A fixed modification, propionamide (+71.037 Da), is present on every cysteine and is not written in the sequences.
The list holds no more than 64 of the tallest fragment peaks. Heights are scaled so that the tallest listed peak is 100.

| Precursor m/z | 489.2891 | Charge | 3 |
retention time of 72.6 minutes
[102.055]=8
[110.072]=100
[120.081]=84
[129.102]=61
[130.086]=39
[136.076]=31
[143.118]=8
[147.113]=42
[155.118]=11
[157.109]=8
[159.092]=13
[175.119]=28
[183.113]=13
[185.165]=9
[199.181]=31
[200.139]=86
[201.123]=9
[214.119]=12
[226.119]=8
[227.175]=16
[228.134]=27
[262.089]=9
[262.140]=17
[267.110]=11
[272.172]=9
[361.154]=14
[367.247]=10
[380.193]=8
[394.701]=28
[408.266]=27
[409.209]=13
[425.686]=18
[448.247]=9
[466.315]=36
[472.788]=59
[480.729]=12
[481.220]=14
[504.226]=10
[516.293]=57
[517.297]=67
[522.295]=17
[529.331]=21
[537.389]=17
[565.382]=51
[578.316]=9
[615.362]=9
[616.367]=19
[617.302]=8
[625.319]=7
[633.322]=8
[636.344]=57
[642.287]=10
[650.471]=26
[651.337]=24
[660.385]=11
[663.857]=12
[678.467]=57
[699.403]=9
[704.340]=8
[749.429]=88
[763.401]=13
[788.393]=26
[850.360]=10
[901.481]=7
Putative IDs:
#1 RPLVVIHELFDK: 0.99
Modifications: none
Molecular formula: C69H112N18O17
Share of listed intensity explained: 52%
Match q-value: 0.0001
Taxon: Homo sapiens
Observed mass: 1464.845 Da
Matched peaks: y1 147.11; y2 262.14; y3 409.21; y4 522.30; y5 651.34; y6 788.39; y6^2 394.70; y7 901.48; b3 367.25; b4 466.32; b5 565.38; b6 678.47; b7^2 408.27; b8^2 472.79; b9^2 529.33; y1-H2O 129.10; y1-NH3 130.09; y5-H2O 633.32; b3-H2O^2 175.12; a5 537.39; a6 650.47; int. HE 267.11; int. IHE 380.19; imm. E 102.06; imm. H 110.07; imm. F 120.08

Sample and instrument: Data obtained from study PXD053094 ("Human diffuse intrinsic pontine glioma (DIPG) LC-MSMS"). Sampled organism(s): Homo sapiens. Sample details: material: anti-Flag immunoprecipitate from whole-cell lysate; extract: Flag affinity pull-down, SDS-PAGE gel bands. Cleaved with trypsin. The peptide ions were fragmented by HCD; the mass spectrometer was Q Exactive HF.